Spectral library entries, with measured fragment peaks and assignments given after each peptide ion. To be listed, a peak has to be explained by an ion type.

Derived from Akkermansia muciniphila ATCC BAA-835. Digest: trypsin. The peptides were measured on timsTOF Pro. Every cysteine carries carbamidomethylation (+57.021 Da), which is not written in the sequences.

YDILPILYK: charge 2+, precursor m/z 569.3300
picco 251.103 int. 11 (a2)
picco 279.098 int. 23 (b2)
picco 310.176 int. 4 (y2)
picco 324.227 int. 14 (int ILP)
picco 364.188 int. 2 (a3)
picco 373.744 int. 2 (y6²⁺)
picco 392.178 int. 19 (b3)
picco 423.259 int. 8 (y3)
picco 437.309 int. 6 (int ILPI)
picco 487.288 int. 11 (int PILY)
picco 536.342 int. 10 (y4)
picco 633.394 int. 100 (y5)
picco 746.477 int. 49 (y6)
picco 859.561 int. 27 (y7)
picco 974.590 int. 14 (y8)
How sure: 99%

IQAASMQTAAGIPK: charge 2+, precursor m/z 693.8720
picco 242.152 int. 26 (b2)
picco 244.166 int. 48 (y2)
picco 313.186 int. 63 (b3)
picco 358.172 int. 9 (int QAAS)
picco 384.223 int. 18 (b4)
picco 414.272 int. 10 (y4)
picco 453.244 int. 8 (b5-H2O)
picco 471.259 int. 8 (b5)
picco 485.306 int. 13 (y5)
picco 556.346 int. 10 (y6)
picco 573.300 int. 9 (y12²⁺)
picco 628.316 int. 24 (y13-H2O²⁺)
picco 637.329 int. 23 (y13²⁺)
picco 657.386 int. 23 (y7)
picco 730.352 int. 9 (b7)
picco 785.450 int. 35 (y8)
picco 831.405 int. 18 (b8)
picco 902.425 int. 12 (b9)
picco 916.481 int. 19 (y9)
picco 1003.517 int. 55 (y10)
picco 1074.560 int. 18 (y11)
picco 1075.558 int. 24 (y11 13C)
picco 1145.590 int. 64 (y12)
picco 1256.641 int. 23 (y13-NH3)
picco 1273.647 int. 54 (y13)
picco 1386.738 int. 100 (prec)
How sure: 99%

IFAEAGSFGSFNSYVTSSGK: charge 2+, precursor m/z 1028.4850
picco 261.158 int. 3 (b2)
picco 291.167 int. 2 (y3)
picco 332.198 int. 3 (b3)
picco 348.152 int. 2 (int FAE)
picco 378.196 int. 3 (y4)
picco 419.189 int. 3 (int FAEA)
picco 461.239 int. 7 (b4)
picco 479.243 int. 10 (y5)
picco 504.282 int. 1 (a5)
picco 532.274 int. 6 (b5)
picco 561.299 int. 1 (a6)
picco 578.311 int. 6 (y6)
picco 589.293 int. 4 (b6)
picco 658.316 int. 2 (b7-H2O)
picco 676.328 int. 7 (b7)
picco 741.372 int. 2 (y7)
picco 805.384 int. 5 (b8-H2O)
picco 823.394 int. 5 (b8)
picco 862.884 int. 4 (y17²⁺)
picco 880.416 int. 3 (b9)
picco 942.443 int. 2 (y9)
picco 1089.516 int. 2 (y10)
picco 1233.569 int. 3 (y12)
picco 1524.693 int. 1 (y15)
picco 1795.806 int. 7 (y18)
picco 1942.875 int. 1 (y19)
picco 2055.962 int. 100 (prec)
How sure: 99%